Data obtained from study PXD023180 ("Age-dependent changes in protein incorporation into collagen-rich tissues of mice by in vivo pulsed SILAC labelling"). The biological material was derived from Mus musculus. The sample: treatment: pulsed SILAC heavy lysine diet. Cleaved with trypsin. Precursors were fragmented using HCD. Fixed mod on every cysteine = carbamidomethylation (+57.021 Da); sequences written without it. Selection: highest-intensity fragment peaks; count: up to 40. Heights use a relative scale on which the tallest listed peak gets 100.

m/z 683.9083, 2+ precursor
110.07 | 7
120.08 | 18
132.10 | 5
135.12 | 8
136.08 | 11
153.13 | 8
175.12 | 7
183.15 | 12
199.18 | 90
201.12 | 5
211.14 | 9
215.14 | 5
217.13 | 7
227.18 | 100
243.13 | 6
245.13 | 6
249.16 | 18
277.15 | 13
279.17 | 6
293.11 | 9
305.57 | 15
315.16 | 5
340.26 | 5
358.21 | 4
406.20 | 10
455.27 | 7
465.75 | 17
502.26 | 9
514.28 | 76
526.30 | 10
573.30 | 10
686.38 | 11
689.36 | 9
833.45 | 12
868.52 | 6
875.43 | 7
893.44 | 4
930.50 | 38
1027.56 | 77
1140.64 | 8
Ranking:
* IIIPPFLAYGEK(+6.02) | 0.99
Elemental formula: C62[13C]6H105N13O16
Monoisotopic mass: 1365.8004 Da
Mass error: +1.2 ppm
Intensity explained: 82%
Backbone bonds with an ion: 8 of 11
Stretches of unproven order: Y9-E11
Fragment assignments: 120.08 -> imm F, 135.12 -> y1-H2O, 136.08 -> imm Y, 153.13 -> y1, 183.15 -> internal IP-CO, 199.18 -> a2, 211.14 -> internal IP, 217.13 -> internal PF-CO, 227.18 -> b2, 245.13 -> internal PF, 340.26 -> b3, 358.21 -> internal PFL, 455.27 -> internal IPPF, 465.75 -> y8²⁺, 502.26 -> y4, 514.28 -> y9²⁺, 526.30 -> internal PPFLA, 573.30 -> y5, 686.38 -> y6, 689.36 -> internal PPFLAY, 833.45 -> y7, 930.50 -> y8, 1027.56 -> y9, 1140.64 -> y10